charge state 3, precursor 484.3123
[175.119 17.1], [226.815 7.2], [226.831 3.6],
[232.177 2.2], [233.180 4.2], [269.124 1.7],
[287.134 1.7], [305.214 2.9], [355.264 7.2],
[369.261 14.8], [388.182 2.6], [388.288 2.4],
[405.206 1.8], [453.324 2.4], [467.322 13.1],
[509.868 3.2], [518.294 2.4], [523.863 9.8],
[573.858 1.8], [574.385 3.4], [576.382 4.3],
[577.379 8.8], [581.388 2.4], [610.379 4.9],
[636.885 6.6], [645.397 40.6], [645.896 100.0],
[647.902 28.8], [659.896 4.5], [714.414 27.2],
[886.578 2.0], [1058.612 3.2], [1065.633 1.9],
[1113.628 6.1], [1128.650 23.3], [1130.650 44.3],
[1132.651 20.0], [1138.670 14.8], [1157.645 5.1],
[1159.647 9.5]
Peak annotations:
ion	m/z
y1	175.119
y3	405.206
y4	518.294
y6	714.414
b1++	369.261
b3++	467.322
b4++	523.863
b5++	574.385
y2-NH3	287.134
y3-NH3	388.182
tag ion	305.214
Peptide: [TMTpro]-K[TMTpro]PVITER 99%
Elemental formula: C53[13C]14H117N13[15N]4O17 | Error: -0.9 ppm | Bonds covered: 5 of 6 | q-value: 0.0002

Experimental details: The protease used was trypsin. Measurements were performed with Orbitrap Fusion Lumos as the instrument.